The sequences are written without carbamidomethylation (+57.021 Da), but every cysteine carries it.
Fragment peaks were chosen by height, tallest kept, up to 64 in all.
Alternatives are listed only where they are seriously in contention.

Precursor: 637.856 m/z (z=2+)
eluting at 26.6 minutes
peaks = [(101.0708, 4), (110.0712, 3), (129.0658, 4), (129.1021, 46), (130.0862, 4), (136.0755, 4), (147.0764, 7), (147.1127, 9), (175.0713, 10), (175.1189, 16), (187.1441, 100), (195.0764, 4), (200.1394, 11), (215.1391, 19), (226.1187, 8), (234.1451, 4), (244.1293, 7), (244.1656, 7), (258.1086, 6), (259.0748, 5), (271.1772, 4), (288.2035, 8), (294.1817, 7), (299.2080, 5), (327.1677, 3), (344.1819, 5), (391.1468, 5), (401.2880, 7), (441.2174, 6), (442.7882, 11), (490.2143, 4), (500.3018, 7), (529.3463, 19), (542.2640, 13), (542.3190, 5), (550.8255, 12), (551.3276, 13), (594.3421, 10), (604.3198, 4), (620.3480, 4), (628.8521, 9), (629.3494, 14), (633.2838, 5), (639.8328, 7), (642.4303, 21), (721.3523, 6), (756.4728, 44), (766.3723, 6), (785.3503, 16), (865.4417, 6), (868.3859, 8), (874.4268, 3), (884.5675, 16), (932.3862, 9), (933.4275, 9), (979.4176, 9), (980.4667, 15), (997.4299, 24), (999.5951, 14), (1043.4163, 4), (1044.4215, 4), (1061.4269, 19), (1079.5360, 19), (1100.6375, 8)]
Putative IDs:
1. SSTDKNIQILR: 0.99
Mods: none
Chemical formula: C53H95N17O19
Explained intensity: 37%
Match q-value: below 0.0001
Measured neutral mass: 1273.697 Da
Stretches of unproven order: none
Explained peaks: 101.07 -> imm Q | 147.08 -> a2 | 175.07 -> b2 | 175.12 -> y1 | 258.11 -> b3-H2O | 271.18 -> y2-NH3 | 288.20 -> y2 | 391.15 -> b4 | 401.29 -> y3 | 442.79 -> y7(2+) | 500.30 -> y8(2+) | 529.35 -> y4 | 550.83 -> y9(2+) | 551.33 -> y9(2+) 13C | 594.34 -> y10(2+) | 628.85 -> prec-H2O(2+) | 629.35 -> prec-NH3(2+) | 633.28 -> b6 | 642.43 -> y5 | 756.47 -> y6 | 874.43 -> b8 | 884.57 -> y7 | 999.60 -> y8 | 1100.64 -> y9
Apparently also in the isolation window: TIEM[+15.9949]NETM[+15.9949]FK (2+, m/z 638.28): 147.11 -> y1 | 215.14 -> b2 | 294.18 -> y2 | 344.18 -> b3 | 441.22 -> y3 | 542.26 -> y4 | 785.35 -> y6 | 932.39 -> y7 | 1061.43 -> y8

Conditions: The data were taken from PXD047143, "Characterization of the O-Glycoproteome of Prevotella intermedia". The sample analysed here came from Prevotella intermedia ATCC 25611 = DSM 20706. Recorded for this sample: strain: ATCC 25611. The protein sample was treated with trypsin for digestion. Instrument | Orbitrap Fusion Lumos.